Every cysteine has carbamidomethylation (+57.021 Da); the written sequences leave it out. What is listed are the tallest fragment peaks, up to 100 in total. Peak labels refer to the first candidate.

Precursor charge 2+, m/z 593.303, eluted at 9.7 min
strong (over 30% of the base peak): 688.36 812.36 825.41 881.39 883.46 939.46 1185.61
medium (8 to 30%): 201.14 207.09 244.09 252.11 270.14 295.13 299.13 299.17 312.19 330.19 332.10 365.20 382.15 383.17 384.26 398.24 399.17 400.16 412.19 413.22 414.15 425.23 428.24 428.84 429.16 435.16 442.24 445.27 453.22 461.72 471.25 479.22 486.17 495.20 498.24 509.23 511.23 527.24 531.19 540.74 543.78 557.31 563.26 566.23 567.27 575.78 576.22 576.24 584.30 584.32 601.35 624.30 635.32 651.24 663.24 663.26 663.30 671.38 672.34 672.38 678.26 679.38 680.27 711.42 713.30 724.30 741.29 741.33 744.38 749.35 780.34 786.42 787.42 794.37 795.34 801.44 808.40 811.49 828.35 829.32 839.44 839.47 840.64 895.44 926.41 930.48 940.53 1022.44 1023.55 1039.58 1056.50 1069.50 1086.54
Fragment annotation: {"445.27": "y4+", "688.36": "y6+", "825.41": "y7+", "413.22": "y7++", "939.46": "y8+", "1086.54": "y9+", "543.78": "y9++", "498.24": "b4+", "741.33": "b6+", "812.36": "b7+", "926.41": "b8+", "428.24": "y4-NH3+", "808.40": "y7-NH3+", "461.72": "y8-NH3++", "1069.50": "y9-NH3+", "724.30": "b6-NH3+", "794.37": "b7-H2O+", "795.34": "b7-NH3+", "584.30": "precursor-H2O++", "299.17": "internal ANL", "399.17": "internal FNH"}
Leading candidate: VFNHNEANLK (confidence 99%)
Modifications: none | Elemental formula: C52H80N16O16 | Theoretical neutral mass: 1184.5938 Da | Explained intensity: 27% | Bonds covered: 7 of 9 | Residues the ladder does not order: N5-E6, L9-K10

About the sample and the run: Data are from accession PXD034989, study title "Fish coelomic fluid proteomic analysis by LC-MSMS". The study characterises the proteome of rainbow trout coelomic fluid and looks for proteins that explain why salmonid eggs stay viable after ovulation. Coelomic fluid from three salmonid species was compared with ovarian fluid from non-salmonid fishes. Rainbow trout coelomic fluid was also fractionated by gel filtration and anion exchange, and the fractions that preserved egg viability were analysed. Proteins were subjected to digestion with trypsin. Instrument = timsTOF Pro.